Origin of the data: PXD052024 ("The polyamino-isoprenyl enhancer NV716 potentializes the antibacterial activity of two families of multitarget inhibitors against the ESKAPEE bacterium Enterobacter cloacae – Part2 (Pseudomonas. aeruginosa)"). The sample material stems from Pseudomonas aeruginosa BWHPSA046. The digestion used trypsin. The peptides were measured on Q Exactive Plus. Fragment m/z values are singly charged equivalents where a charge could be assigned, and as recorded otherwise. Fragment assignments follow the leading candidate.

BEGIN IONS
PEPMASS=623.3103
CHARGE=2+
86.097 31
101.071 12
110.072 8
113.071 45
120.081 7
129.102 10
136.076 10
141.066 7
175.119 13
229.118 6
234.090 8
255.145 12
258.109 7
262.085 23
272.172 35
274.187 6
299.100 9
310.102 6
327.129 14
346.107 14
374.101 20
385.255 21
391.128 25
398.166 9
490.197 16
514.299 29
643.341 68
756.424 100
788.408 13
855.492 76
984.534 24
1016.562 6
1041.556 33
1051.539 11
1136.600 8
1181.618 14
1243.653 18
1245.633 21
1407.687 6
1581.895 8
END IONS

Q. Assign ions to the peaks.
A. y1 +R (175.119), y2 +P (272.172), y3 +I (385.255), y4 +E (514.299), y5 +E (643.341), y6 +L (756.424), y7 +V (855.492), y8 +E (984.534), y9 +G (1041.556), b2 +(cam)-M(ox)G (262.085), b3 +E (391.128), b4 +V (490.197), y2-NH3 (255.145), b3-CH4SO (327.129), a2 (234.090), int. EV (229.118), imm. L/I (86.097)

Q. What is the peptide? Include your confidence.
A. (cam)-M(ox)GEVLEEIPR [highly likely, 90%]

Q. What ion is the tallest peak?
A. m/z 756.424 represents y6, namely the last 6 residues (LEEIPR), charge 1+.

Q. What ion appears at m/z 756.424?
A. The annotation at m/z 756.424 is y6, which stands for the last 6 residues (LEEIPR), charge 1+.

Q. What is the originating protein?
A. 2-oxoglutarate carboxylase large subunit (cfiA, A0A072ZGL4), residues 323 to 332; number of other genes with the same peptide: 3.

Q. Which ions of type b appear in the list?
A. b2, b3 and b4.